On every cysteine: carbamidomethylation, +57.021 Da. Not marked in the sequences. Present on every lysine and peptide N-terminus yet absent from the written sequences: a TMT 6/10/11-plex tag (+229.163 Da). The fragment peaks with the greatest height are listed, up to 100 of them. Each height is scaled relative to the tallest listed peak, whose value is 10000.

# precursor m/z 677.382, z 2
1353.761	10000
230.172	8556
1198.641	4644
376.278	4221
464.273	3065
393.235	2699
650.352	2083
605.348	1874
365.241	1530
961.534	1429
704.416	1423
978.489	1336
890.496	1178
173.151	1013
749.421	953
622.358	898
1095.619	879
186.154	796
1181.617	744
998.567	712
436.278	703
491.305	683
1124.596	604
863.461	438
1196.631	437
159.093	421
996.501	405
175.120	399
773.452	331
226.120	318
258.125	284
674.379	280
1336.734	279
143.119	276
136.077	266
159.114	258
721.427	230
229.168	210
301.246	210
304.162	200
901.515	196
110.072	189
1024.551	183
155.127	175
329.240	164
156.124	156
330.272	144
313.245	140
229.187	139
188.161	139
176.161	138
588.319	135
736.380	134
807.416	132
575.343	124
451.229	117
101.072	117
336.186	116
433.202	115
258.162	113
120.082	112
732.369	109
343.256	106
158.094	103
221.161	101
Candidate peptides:
1. YAWVNDK (99%)
Molecular formula: C58[13C]8H98N12[15N]2O16; Calculated mass: 1352.7494 Da; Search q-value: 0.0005; Organism: Cupriavidus necator; Order taken from the database: none
Peak identities: 136.077 is Imm-Y | 159.093 is Imm-W | 230.172 is intact tag | 258.125 is AW internal | 365.241 is a1 | 376.278 is y1 | 393.235 is b1 | 436.278 is a2 | 464.273 is b2 | 491.305 is y2 | 588.319 is y3-NH3 | 605.348 is y3 | 622.358 is a3 | 650.352 is b3 | 704.416 is y4 | 721.427 is a4 | 749.421 is b4 | 863.461 is b5 | 890.496 is y5 | 961.534 is y6 | 978.489 is b6 | 1353.761 is precursor

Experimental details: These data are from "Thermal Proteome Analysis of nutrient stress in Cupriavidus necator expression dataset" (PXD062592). Taxon: Cupriavidus necator H16. Sample details: strain: H16; material: cells. The protein sample was treated with trypsin for digestion. Source instrument: Q Exactive. Note that fragments of known charge are reported as if singly charged.